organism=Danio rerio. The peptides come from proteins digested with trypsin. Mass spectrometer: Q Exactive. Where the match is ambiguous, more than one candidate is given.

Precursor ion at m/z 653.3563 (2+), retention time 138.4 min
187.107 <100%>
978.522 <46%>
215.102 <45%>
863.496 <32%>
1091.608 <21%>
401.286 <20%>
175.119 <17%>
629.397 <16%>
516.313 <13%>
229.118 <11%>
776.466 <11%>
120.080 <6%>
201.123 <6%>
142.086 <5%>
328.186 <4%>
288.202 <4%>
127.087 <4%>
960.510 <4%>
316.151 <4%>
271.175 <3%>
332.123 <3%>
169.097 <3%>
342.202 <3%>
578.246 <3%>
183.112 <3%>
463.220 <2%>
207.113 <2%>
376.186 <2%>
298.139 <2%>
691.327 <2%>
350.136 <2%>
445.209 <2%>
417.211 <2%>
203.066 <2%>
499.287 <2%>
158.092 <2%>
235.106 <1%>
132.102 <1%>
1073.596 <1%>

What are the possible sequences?
DVIDSFLDLIR
Match confidence: high

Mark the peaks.
a2 (187.11), y8 (978.52), b2 (215.10), y7 (863.50), y9 (1091.61), y3 (401.29), y1 (175.12), y5 (629.40), y4 (516.31), internal ID (229.12), y6 (776.47), F immonium (120.08), internal ID-CO (201.12), b3 (328.19), y2 (288.20), y8-H2O (960.51), internal IDS (316.15), y2-NH3 (271.18), internal DSF-H2O (332.12), internal LDL (342.20), internal IDSF (463.22), internal SF-CO (207.11), internal FLD (376.19), internal IDS-H2O (298.14), internal DSF (350.14), internal DS (203.07), y4-NH3 (499.29), y1-NH3 (158.09), internal SF (235.11), y9-H2O (1073.60)